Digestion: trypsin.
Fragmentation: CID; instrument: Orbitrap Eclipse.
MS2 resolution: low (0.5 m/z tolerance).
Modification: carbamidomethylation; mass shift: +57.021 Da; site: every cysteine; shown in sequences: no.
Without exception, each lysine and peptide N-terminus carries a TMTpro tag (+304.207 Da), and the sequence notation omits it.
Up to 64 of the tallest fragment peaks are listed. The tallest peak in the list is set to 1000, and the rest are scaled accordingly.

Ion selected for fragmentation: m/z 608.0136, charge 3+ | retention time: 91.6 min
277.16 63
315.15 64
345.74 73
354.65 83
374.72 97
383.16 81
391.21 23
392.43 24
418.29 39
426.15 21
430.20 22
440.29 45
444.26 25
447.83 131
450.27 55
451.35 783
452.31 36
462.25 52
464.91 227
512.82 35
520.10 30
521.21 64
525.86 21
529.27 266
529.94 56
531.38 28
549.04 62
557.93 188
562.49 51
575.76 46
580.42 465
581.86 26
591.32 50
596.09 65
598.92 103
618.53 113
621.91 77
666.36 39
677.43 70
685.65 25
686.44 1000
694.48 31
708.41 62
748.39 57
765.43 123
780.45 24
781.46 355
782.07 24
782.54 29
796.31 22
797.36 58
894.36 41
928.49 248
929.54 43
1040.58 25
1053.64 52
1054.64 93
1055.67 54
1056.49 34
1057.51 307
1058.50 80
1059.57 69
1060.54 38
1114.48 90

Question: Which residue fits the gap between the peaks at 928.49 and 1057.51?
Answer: The separation is 129.02, consistent with glutamate (E) at residue mass 129.04.

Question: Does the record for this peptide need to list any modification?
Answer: None.

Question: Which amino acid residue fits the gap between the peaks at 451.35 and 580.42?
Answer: Gap of 129.07 observed, consistent with residue mass 129.04 for glutamate (E).

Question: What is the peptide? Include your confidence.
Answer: SLLYFEGQEK 99%

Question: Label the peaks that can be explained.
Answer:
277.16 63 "none"
315.15 64 "none"
345.74 73 "none"
354.65 83 "y3²⁺"
374.72 97 "none"
383.16 81 "y4²⁺"
391.21 23 "none"
392.43 24 "b1"
418.29 39 "none"
426.15 21 "none"
430.20 22 "none"
440.29 45 "none"
444.26 25 "none"
447.83 131 "y5²⁺"
450.27 55 "none"
451.35 783 "y1"
452.31 36 "y1+i"
462.25 52 "none"
464.91 227 "b5²⁺"
512.82 35 "none"
520.10 30 "none"
521.21 64 "none"
525.86 21 "none"
529.27 266 "b6²⁺"
529.94 56 "none"
531.38 28 "none"
549.04 62 "none"
557.93 188 "b7²⁺"
562.49 51 "none"
575.76 46 "none"
580.42 465 "y2"
581.86 26 "none"
591.32 50 "none"
596.09 65 "none"
598.92 103 "none"
618.53 113 "b3"
621.91 77 "b8²⁺"
666.36 39 "none"
677.43 70 "none"
685.65 25 "none"
686.44 1000 "b9²⁺"
694.48 31 "none"
708.41 62 "y3"
748.39 57 "none"
765.43 123 "y4"
780.45 24 "none"
781.46 355 "b4"
782.07 24 "none"
782.54 29 "none"
796.31 22 "none"
797.36 58 "none"
894.36 41 "y5"
928.49 248 "b5"
929.54 43 "b5+i"
1040.58 25 "none"
1053.64 52 "none"
1054.64 93 "none"
1055.67 54 "none"
1056.49 34 "none"
1057.51 307 "b6"
1058.50 80 "b6+i"
1059.57 69 "none"
1060.54 38 "none"
1114.48 90 "b7"

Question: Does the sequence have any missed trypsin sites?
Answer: Zero missed sites.

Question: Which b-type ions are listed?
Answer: b1, b3, b4, b5, b6, b7, b8 and b9.

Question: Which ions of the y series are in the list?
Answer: y1, y2, y3, y4 and y5.

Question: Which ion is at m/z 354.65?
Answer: mz=354.65; ion=y3²⁺; description=the last 3 residues (QEK), charge 2+